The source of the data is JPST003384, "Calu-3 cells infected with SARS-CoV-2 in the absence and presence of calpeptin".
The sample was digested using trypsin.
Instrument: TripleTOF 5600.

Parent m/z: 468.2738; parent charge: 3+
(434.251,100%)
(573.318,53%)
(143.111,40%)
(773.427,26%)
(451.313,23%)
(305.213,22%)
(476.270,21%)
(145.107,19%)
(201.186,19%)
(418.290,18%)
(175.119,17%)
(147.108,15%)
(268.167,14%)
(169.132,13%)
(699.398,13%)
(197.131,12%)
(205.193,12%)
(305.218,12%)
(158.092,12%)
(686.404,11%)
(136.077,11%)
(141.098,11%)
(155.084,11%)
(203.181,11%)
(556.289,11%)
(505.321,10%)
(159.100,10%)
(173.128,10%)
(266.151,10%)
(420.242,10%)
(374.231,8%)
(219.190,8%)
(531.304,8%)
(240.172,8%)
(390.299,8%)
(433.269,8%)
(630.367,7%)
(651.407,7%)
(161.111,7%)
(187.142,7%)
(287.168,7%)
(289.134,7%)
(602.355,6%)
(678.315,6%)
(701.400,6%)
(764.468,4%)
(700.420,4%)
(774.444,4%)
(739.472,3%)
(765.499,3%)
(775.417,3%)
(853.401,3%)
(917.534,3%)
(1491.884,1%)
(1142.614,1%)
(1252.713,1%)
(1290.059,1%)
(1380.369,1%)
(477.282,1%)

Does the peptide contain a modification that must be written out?
Yes. Mods: an iTRAQ 8-plex tag on the N-terminus.

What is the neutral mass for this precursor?
1401.800 Da [(m/z − 1.00728) × 3].

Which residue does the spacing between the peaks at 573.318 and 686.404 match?
Observed 113.086, residue mass 113.084, matched to leucine or isoleucine (L/I).

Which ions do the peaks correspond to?
y1: 175.119
y4: 476.270
y5: 573.318
y5^2: 287.168
y6: 686.404
y7: 773.427
b1: 434.251
b2: 531.304
b3: 630.367
y1-NH3: 158.092
y2-NH3: 289.134
y5-NH3: 556.289
b4-H2O: 699.398
internal LPG: 268.167
tag ion: 305.213

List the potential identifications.
[iTRAQ8plex]-EPVSLPGIMR
Assignment confidence: confident, 99%
Also possible: -